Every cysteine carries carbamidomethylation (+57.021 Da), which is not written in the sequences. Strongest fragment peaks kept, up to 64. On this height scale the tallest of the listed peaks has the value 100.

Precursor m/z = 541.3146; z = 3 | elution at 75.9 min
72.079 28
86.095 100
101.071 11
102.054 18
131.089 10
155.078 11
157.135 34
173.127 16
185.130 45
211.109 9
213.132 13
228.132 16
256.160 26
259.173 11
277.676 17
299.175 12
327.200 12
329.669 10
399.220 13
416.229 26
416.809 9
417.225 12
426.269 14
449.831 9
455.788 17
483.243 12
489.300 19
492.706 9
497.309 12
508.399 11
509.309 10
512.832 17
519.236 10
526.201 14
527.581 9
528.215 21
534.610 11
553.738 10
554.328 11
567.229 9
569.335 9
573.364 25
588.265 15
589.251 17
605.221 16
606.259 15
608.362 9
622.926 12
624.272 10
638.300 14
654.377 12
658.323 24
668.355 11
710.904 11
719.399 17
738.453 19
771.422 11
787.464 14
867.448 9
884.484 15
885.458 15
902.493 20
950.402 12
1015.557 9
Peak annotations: y4 = 416.229; y6 +NQ = 658.323; y6++ = 329.669; y7 +L = 771.422; y8 +L = 884.484; y14++ = 719.399; b2 +AL = 185.130; b4 +AA = 327.200; b5 +V = 426.269; b6 +Q = 554.328; b8 +AL = 738.453; y14-NH3++ = 710.904; a2 = 157.135; V immonium = 72.079; L/I immonium = 86.095; Q immonium = 101.071
Matches:
1. ALAAVQALLLNQGPSR (0.90)
Formula: C71H124N22O21 | Mass error: -5.6 ppm | Explained intensity: 38% | Bonds covered: 8 of 15 | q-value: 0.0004

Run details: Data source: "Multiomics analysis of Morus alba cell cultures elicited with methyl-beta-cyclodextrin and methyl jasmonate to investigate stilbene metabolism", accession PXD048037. Organism of origin: Morus alba. Sample details: material: suspension culture cells; extract: total protein, phenol extraction, tryptic digest; time: 24 h. Enzyme used for proteolysis: trypsin. Mass spectrometer: 6550 iFunnel Q-TOF LC/MS. Fragmentation method: CID.